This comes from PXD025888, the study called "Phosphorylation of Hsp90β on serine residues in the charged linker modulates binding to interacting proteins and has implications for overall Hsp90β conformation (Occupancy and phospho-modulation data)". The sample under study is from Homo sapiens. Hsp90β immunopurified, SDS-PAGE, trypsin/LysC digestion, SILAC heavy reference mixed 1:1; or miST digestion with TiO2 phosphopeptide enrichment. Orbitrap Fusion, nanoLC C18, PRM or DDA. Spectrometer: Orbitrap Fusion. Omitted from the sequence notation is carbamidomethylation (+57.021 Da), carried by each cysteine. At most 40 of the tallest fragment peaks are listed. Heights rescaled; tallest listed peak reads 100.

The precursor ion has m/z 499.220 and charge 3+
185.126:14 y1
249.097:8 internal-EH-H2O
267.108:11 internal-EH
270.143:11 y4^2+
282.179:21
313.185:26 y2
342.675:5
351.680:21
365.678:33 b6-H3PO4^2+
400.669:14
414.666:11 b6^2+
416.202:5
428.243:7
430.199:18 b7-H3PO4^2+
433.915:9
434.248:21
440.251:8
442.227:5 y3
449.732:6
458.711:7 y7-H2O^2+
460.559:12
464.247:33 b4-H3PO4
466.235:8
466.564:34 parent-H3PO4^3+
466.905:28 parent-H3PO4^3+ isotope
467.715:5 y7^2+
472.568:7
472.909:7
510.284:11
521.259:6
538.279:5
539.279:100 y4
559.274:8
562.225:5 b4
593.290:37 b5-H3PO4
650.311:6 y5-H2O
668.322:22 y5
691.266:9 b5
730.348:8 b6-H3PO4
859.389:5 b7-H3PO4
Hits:
1. R(+10)LS(ph)DEHEPEQR(+10): very strong
Mods: a heavy SILAC label on R1, phosphorylation on S3 and a heavy SILAC label on R11
Elemental formula: C44[13C]12H91N12[15N]8O25P
Theoretical neutral mass: 1494.6367 Da
Share of listed intensity explained: 71%
Protein: Lariat debranching enzyme (DBR1, Q9UK59)
Protein's organism: Homo sapiens
Neutral mass: 1494.638 Da
Stretches of unproven order: R1-D4